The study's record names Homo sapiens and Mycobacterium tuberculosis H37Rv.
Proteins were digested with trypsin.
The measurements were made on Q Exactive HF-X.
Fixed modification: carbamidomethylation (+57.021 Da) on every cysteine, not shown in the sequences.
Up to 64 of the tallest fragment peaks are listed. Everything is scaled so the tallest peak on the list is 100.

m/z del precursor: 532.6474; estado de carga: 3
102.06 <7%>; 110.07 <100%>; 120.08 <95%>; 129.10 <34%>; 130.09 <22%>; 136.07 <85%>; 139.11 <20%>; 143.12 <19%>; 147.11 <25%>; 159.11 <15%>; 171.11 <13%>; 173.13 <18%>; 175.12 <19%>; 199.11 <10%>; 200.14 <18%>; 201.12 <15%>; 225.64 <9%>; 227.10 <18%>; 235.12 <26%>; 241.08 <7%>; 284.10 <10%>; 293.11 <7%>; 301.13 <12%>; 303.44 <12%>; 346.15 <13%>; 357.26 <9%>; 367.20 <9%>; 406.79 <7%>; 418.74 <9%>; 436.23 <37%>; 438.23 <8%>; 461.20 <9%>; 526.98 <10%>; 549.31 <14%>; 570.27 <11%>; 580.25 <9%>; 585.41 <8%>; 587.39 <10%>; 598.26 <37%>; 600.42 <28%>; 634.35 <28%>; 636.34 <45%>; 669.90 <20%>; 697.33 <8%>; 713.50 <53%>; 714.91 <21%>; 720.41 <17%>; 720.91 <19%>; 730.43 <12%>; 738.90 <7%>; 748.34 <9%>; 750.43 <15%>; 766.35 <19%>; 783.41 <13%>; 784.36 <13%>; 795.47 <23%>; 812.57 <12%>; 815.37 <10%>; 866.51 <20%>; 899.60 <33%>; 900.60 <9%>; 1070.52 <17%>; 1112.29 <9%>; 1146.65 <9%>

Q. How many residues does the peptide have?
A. 14 residues.

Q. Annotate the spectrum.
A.
147.11: y1 +K
600.42: y5
713.50: y6 +L
357.26: y6++
812.57: y7 +V
406.79: y7++
899.60: y8 +S
235.12: b2 +HP
598.26: b5 +EYA
697.33: b6 +V
784.36: b7 +S
129.10: y1-H2O
130.09: y1-NH3
200.14: y2-H2O
201.12: y2-NH3
346.15: b3-H2O
580.25: b5-H2O
766.35: b7-H2O
570.27: a5
143.12: int(AV-CO)
171.11: int(AV)
199.11: int(PE-CO)
227.10: int(PE)
293.11: int(EY)
461.20: int(PEYA)
102.06: imm(E)
110.07: imm(H)
136.07: imm(Y)

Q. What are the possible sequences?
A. HPEYAVSVLLRLAK, 99%
Probably co-isolated: NLYHSEAFSINFR (3+), giving y1 175.12, y3 436.23, y4 549.31, y5 636.34, y6 783.41, b7 815.37, y9 1070.52